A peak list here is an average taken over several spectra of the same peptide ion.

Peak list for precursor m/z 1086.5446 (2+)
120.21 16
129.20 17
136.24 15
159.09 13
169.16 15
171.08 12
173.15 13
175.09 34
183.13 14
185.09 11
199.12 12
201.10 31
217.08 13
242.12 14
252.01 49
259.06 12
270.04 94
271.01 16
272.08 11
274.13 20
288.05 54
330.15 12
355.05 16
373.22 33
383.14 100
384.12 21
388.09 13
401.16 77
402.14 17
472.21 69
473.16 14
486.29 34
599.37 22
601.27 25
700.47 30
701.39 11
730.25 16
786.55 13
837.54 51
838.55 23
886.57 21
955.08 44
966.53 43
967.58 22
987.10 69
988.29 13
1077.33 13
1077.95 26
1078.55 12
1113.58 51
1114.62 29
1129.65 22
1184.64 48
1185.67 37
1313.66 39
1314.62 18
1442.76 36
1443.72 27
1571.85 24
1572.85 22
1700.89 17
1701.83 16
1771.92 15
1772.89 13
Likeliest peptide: [+42.0106]-ASSLAEEEEAFEHTLLVVR
Reliability: 99%
Modified residues: acetylation on the N-terminus
Chemical formula: C95H150N24O34
Share of listed intensity explained: 75%
Bonds covered: 17 of 18
Peak annotations: 120.21 [imm. F], 173.15 [a(2)+], 175.09 [y(1)+], 183.13 [b(2)-H2O+], 201.10 [b(2)+], 270.04 [b(3)-H2O+], 274.13 [y(2)+], 288.05 [b(3)+], 373.22 [y(3)+], 383.14 [b(4)-H2O+], 384.12 [b(4)-H2O+ isotope], 401.16 [b(4)+], 402.14 [b(4)+ isotope], 472.21 [b(5)+], 473.16 [b(5)+ isotope], 486.29 [y(4)+], 599.37 [y(5)+], 601.27 [b(6)+], 700.47 [y(6)+], 701.39 [y(6)+ isotope], 730.25 [b(7)+], 786.55 [y(13)++], 837.54 [y(7)+], 838.55 [y(7)+ isotope], 886.57 [y(15)++], 966.53 [y(8)+], 967.58 [y(8)+ isotope], 1077.33 [parent-H2O++], 1113.58 [y(9)+], 1114.62 [y(9)+ isotope], 1184.64 [y(10)+], 1185.67 [y(10)+ isotope], 1313.66 [y(11)+], 1314.62 [y(11)+ isotope], 1442.76 [y(12)+], 1443.72 [y(12)+ isotope], 1571.85 [y(13)+], 1572.85 [y(13)+ isotope], 1700.89 [y(14)+], 1701.83 [y(14)+ isotope], 1771.92 [y(15)+], 1772.89 [y(15)+ isotope]

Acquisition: Sampled organism(s): Zea mays. The fragments were produced by HCD. Fragment masses are of low resolution, good to about 0.5 m/z.